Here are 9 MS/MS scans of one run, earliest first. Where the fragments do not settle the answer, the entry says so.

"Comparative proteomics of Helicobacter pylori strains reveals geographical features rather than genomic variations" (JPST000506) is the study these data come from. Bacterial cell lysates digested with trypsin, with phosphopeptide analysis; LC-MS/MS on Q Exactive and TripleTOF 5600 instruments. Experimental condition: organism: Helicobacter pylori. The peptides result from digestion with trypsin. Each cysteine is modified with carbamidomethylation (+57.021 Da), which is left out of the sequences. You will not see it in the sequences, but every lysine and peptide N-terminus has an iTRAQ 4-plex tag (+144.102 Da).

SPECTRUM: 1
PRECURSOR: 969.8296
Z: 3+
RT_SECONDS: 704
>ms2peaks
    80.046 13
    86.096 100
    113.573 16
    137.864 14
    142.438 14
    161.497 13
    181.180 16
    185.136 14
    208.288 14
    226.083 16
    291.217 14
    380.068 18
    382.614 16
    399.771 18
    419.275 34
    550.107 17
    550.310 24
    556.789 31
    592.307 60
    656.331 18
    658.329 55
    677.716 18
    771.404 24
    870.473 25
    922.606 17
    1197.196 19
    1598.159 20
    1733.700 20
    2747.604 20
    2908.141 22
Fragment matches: y1 +K (291.22) | y3 +GA (419.28) | y4 +M (550.31) | b5 (658.33) | b6 +L (771.40) | b7 +V (870.47) | imm L/I (86.10)
Potential peptides:
1. AEGQQLVNQAM(ox)GGILQDSINEMGAK with an M+1 precursor [85%]
Molecular formula: C115[13C]6H204N34[15N]2O42S2
Intensity explained: 38%
Bonds covered: 6 of 24
Observed mass: 2906.467 Da (M+1 peak)

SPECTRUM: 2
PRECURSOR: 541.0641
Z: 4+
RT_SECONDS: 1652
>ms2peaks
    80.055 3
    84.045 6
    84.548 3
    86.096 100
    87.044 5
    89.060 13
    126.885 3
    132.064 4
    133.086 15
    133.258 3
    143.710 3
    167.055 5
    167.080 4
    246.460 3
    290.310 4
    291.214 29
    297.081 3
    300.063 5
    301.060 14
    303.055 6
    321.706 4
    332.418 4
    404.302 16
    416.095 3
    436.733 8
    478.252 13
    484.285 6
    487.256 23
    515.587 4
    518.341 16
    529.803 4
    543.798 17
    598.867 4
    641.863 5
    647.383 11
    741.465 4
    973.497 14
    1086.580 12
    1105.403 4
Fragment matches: y1 +K (291.21) | y2 +L (404.30) | y3 +N (518.34) | y4 +E (647.38) | b4^2 (321.71) | b6^2 +DD (436.73) | b7 +T (973.50) | b7^2 (487.26) | b8 +I (1086.58) | b8^2 (543.80) | b7-H2O^2 (478.25) | b10-H2O^2 (641.86) | imm E-H2O (84.05) | imm L/I (86.10)
Potential peptides:
1. RILDDDTIITTLENLK [99%]
Molecular formula: C89[13C]6H165N23[15N]2O31
Intensity explained: 68%
Bonds covered: 8 of 15
Observed mass: 2160.227 Da

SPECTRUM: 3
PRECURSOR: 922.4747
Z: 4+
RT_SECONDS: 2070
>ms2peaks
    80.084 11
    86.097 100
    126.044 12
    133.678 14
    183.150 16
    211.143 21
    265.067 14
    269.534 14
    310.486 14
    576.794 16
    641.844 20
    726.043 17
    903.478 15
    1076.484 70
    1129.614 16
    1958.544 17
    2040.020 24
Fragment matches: y9 (1076.48) | internal-PI-CO (183.15) | internal-PI (211.14) | imm L/I (86.10)
Potential peptides:
1. QPVDIATDLNAPILGLYGGQDNSIPQESVETMR with an M+1 precursor [55%]
2. HVTRHEHEAWPEDLISLTKQLHCYNER [15%]
Observed mass: 3685.870 Da (M+1 peak)

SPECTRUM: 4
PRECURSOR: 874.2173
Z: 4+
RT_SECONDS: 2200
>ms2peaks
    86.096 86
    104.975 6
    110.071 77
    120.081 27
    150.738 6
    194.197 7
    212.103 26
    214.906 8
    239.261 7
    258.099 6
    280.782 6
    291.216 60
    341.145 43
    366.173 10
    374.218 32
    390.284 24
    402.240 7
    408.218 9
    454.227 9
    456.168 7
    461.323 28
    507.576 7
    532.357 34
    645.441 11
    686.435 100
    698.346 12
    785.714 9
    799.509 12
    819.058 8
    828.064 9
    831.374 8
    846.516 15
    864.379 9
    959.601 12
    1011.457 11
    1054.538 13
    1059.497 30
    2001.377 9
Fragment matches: y1 +K (291.22) | y3 +LQ (532.36) | y5 +PG (686.44) | y6 +L (799.51) | b7 (864.38) | b8 +F (1011.46) | b14^2 (831.37) | b22^3 (828.06) | y2-NH3 (402.24) | imm L/I (86.10) | imm H (110.07) | imm F (120.08)
Potential peptides:
1. SQSSNDTFPTAMHIAAAIEVHEVLLPGLQK with an M+1 precursor [90%]
Molecular formula: C149[13C]6H250N40[15N]2O47S
Intensity explained: 55%
Bonds covered: 8 of 29
Observed mass: 3492.840 Da (M+1 peak)

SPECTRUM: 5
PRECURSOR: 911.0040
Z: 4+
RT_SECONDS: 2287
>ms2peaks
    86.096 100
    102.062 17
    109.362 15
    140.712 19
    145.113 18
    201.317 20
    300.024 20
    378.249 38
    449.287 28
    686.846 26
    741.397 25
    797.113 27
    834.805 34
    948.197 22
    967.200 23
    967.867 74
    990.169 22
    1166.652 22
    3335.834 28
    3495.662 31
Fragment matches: y2 +SK (378.25) | y3 +A (449.29) | y21^2 (1166.65) | y27^3 (967.20) | b6 (741.40) | imm L/I (86.10)
Potential peptides:
1. LAPAEDVRGALALVERNEAPLGIVYGSDAVASK with an M+1 precursor [30%]
2. QSRPGALAKISPLSSPCSSPLQGTPASSLVSK [15%]
3. LAPAEDVRGALALVERN(deam)EAPLGIVYGSDAVASK [10%]
Observed mass: 3639.987 Da (M+1 peak)

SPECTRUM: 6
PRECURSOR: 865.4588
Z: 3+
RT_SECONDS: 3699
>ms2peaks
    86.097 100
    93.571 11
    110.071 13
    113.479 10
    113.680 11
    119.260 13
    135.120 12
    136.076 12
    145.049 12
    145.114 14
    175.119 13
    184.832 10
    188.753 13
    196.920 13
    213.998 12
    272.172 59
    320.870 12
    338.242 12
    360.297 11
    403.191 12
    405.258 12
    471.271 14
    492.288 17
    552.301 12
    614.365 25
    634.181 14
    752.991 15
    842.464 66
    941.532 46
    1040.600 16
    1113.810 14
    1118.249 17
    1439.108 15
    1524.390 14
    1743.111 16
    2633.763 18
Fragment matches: y2 +NK (405.26) | y3 +S (492.29) | b5 (614.37) | b7 +LD (842.46) | b8 +V (941.53) | b9 +V (1040.60) | imm L/I (86.10)
Potential peptides:
1. ILGADLDVVM(ox)SLNNLDEESNK with an M+1 precursor [75%]
2. ILGADLDVVM(ox)SLN(deam)NLDEESNK [5%]
Observed mass: 2593.355 Da (M+1 peak)

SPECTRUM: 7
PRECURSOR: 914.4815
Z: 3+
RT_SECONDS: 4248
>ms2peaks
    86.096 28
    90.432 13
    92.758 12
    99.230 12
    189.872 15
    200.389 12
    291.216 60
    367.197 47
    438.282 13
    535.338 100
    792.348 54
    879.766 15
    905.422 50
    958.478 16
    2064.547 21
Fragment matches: y1 +K (291.22) | y2 +F (438.28) | y3 +P (535.34) | b6 (792.35) | b7 +I (905.42) | imm L/I (86.10)
Potential peptides:
1. NSSETEIPTVSVLADEEFLPFK with an M+1 precursor [60%]
Observed mass: 2740.423 Da (M+1 peak)

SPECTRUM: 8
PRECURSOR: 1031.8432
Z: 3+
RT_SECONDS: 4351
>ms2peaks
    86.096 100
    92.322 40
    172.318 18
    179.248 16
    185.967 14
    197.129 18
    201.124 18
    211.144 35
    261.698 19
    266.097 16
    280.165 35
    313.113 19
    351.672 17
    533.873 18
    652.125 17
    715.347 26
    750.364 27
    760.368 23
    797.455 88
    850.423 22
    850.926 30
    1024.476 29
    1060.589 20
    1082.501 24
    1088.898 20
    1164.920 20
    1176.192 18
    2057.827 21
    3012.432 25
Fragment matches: y4^2 (280.17) | b8 (797.46) | imm L/I (86.10)
Potential peptides:
1. LGAVPGGTERN(deam)FASYGHLM(ox)GEMPREVR with an M+1 precursor [30%]
2. LGAVPGGTERNFASYGHLMGEM(ox)PREVR with an M+2 precursor [10%]
3. LGAVPGGTERNFASYGHLM(ox)GEMPREVR with an M+2 precursor [10%]
Observed mass: 3092.508 Da (M+1 peak)

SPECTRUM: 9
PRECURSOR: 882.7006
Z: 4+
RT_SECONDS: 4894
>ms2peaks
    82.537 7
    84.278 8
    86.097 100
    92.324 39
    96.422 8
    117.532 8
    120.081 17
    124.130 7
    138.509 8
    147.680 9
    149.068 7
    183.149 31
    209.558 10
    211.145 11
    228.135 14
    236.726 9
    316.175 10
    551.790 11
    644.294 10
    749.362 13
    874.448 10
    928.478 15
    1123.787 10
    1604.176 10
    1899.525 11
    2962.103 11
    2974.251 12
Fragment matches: y6 (749.36) | b2 +GN (316.18) | b8 (874.45) | imm L/I (86.10) | imm F (120.08)
Potential peptides:
1. GNPGFSGLNLNIPILSSLGSSAPSESHPSDFQR with an M+1 precursor [50%]
2. GNPGFSGLN(deam)LNIPILSSLGSSAPSESHPSDFQR [5%]
Observed mass: 3526.773 Da (M+1 peak)